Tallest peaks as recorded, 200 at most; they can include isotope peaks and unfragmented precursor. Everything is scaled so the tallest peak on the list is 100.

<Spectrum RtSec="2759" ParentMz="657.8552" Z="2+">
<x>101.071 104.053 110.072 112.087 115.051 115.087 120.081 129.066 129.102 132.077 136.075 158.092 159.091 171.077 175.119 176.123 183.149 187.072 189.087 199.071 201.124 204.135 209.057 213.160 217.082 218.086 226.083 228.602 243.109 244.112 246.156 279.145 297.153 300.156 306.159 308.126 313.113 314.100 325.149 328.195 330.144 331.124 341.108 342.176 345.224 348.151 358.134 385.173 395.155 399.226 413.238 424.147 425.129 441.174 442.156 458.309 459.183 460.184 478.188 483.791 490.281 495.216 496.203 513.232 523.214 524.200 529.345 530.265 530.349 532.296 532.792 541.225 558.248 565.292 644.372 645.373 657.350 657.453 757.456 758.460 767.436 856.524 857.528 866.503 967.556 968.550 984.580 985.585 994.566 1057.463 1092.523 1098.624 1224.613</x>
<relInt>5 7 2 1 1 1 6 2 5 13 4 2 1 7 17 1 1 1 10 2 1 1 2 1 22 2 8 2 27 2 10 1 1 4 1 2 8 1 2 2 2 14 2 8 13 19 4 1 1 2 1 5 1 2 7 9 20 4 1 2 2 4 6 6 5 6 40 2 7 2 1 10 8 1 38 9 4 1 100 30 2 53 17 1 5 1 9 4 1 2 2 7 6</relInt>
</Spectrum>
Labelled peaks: Q immonium = 101.071, R-NH3 immonium = 112.087, y1-NH3 = 158.092, y1 = 175.119, y1 iso1 = 176.123, internal DA = 187.072, a2 = 189.087, b2-H2O = 199.071, internal VL = 213.160, b2 = 217.082, b2 iso1 = 218.086, internal NQ = 243.109, internal NQ iso1 = 244.112, y2 = 246.156, internal LDA = 300.156, b3-H2O = 313.113, b3-NH3 = 314.100, y3-NH3 = 328.195, b3 = 331.124, internal NQV = 342.176, y3 = 345.224, internal DNQ = 358.134, internal VLDA = 399.226, internal LDAL = 413.238, b4-H2O = 441.174, b4-NH3 = 442.156, y4 = 458.309, b4 = 459.183, b4 iso1 = 460.184, y9-H2O++ = 483.791, y5 = 529.345, y5 iso1 = 530.349, b5-NH3 = 541.225, b5 = 558.248, y6 = 644.372, y6 iso1 = 645.373, y7 = 757.456, y7 iso1 = 758.460, y8 = 856.524, y8 iso1 = 857.528, y9-NH3 = 967.556, y9 = 984.580, y9 iso1 = 985.585, y10 = 1098.624
Possible peptides:
1. TDNQVLDALVAR	confident
Calculated mass: 1313.6939 Da; Share of listed intensity explained: 77%; Cleavages seen: 10 of 11; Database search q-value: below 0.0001; Neutral mass: 1313.696 Da; Order taken from the database: T1-D2

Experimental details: Derived from Caulobacter vibrioides. The sample: strain: NA1000 derivative; material: cells; extract: anti-FLAG co-immunoprecipitation after formaldehyde crosslinking. Proteins were proteolysed with trypsin. The instrument in this experiment was Q Exactive Plus; ions were fragmented by HCD.